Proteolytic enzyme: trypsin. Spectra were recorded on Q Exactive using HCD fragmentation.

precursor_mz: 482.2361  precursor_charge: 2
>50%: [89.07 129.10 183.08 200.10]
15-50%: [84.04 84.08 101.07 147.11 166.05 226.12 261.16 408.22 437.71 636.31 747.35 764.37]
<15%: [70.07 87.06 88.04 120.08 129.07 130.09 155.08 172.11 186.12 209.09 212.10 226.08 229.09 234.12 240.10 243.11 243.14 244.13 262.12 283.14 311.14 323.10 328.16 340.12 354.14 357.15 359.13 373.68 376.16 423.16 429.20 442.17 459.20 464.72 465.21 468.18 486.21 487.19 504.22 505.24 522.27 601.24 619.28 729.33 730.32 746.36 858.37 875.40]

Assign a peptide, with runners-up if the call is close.
AQQNNFNK
Confidence in the match: 0.99
Other possibilities: -

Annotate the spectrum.
84.04	imm(Q-NH3)
84.08	imm(K-NH3)
87.06	imm(N)
101.07	imm(Q)
120.08	imm(F)
129.10	y1-H2O
130.09	y1-NH3
147.11	y1
172.11	a2
183.08	b2-NH3
200.10	b2
229.09	int(NN)
234.12	int(NF-CO)
243.11	int(QN)
243.14	y2-H2O
244.13	y2-NH3
261.16	y2
262.12	int(NF)
311.14	b3-NH3
328.16	b3
357.15	int(QNN)
376.16	int(NNF)
408.22	y3
504.22	int(QNNF)
505.24	y4-NH3
522.27	y4
619.28	y5-NH3
636.31	y5
747.35	y6-NH3
764.37	y6
875.40	y7-NH3

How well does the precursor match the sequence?
We calculate m/z 482.2358, so the error is +0.7 ppm.

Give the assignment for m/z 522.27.
m/z: 522.27 | Ion: y4 | Description: the last 4 residues (NFNK), charge 1+

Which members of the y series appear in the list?
y1, y2, y3, y4, y5 and y6.